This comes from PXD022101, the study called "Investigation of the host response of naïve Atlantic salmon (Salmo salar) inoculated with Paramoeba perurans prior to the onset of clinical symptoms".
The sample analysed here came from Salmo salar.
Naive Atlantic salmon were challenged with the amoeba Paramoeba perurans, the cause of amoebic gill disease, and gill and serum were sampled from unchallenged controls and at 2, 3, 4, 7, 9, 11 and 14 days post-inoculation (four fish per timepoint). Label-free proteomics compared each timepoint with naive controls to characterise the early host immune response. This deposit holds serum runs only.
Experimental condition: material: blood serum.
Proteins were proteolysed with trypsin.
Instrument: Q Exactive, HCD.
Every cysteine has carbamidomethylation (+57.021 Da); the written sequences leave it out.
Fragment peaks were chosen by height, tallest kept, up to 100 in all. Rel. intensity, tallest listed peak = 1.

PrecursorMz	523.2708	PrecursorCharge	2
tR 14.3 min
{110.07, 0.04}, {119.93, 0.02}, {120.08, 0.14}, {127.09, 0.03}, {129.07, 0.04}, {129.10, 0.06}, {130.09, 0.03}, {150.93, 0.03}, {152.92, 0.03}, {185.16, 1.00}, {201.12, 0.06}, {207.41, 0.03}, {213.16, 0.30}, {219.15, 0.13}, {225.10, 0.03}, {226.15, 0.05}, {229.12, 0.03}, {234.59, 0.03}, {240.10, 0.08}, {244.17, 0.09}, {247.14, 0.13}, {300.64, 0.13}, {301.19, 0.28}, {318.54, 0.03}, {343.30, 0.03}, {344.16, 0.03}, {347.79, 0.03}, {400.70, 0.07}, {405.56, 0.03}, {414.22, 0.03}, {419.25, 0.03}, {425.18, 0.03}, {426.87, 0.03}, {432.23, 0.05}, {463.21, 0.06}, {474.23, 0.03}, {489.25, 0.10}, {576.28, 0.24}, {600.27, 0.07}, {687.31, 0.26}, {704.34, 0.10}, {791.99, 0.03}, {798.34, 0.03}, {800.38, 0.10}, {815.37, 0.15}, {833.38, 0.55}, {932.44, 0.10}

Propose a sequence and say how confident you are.
- LVEQSGMGPK (99%)

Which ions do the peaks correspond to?
244.17: y2; 301.19: y3; 432.23: y4; 489.25: y5; 576.28: y6; 704.34: y7; 833.38: y8; 932.44: y9; 213.16: b2; 129.10: y1-H2O; 130.09: y1-NH3; 226.15: y2-H2O; 414.22: y4-H2O; 815.37: y8-H2O; 185.16: a2; 201.12: internal VE-CO; 229.12: internal VE